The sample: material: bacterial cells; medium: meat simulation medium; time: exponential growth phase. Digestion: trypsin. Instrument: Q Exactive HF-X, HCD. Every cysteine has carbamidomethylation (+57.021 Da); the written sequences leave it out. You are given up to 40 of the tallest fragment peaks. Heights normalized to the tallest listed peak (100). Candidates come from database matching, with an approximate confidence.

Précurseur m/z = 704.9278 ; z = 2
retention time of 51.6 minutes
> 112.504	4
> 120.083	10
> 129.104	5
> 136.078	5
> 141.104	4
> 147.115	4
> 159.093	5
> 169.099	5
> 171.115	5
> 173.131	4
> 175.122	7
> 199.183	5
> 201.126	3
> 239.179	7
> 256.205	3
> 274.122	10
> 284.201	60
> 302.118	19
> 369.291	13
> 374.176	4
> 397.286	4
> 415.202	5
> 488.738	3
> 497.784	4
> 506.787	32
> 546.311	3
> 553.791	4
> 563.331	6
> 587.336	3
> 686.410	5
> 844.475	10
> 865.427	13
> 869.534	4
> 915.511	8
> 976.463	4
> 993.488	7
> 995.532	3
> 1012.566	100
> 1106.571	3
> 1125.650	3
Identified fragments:
175.122	y1 +R
587.336	y5
686.410	y6 +V
844.475	y8 +GT
915.511	y9 +A
1012.566	y10 +P
506.787	y10++
1125.650	y11 +I
563.331	y11++
171.115	b2 +LG
284.201	b3 +I
397.286	b4 +I
995.532	y10-NH3
497.784	y10-H2O++
256.205	a3
369.291	a4
141.104	int. PA-CO
169.099	int. PA
173.131	int. TV-CO
201.126	int. TV
Best match: LGIIPAGTVNNLAR
Probability: 99%
Runners-up: none found
PTMs: none; Theoretical neutral mass: 1407.8198 Da; Error: +15.1 ppm; Bond coverage: 8 of 13; Protein: Diacylglycerol kinase family lipid kinase (RAK27_05590, A0AAW9K314); Position in protein: 89-102; Neutral mass: 1407.841 Da; Order not shown by the fragments: L1-G2, G7-T8, N10-A13